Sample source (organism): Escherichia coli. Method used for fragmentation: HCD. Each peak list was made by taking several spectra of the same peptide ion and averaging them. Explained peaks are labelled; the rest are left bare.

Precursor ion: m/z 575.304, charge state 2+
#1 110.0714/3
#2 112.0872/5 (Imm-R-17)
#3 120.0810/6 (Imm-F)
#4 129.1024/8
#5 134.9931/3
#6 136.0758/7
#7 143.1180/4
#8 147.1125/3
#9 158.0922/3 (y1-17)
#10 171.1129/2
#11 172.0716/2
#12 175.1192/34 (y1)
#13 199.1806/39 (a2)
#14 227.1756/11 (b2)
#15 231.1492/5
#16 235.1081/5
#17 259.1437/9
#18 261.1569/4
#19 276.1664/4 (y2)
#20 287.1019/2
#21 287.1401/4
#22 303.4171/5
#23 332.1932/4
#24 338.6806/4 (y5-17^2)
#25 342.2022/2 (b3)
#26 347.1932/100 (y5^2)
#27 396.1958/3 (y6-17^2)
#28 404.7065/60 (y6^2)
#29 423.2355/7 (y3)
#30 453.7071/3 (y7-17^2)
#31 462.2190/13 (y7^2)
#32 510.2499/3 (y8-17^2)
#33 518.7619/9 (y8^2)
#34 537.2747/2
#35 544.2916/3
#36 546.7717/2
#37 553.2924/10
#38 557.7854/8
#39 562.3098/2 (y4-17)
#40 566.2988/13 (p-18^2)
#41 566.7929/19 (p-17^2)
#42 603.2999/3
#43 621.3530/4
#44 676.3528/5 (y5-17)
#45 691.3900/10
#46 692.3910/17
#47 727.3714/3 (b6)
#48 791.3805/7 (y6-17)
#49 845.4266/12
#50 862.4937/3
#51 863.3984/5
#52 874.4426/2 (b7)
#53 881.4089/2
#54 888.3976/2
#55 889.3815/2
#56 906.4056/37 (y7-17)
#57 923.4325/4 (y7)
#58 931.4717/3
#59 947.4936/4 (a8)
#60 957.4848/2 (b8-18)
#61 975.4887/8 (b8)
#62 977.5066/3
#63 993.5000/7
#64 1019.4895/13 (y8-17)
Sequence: LLDDNRFTR (confidence 99%)
PTMs: none | Calculated monoisotopic mass: 1148.5938 Da | Matched intensity: 72% | Backbone bonds with an ion: 7 of 8 | Stretches of unproven order: N5-R6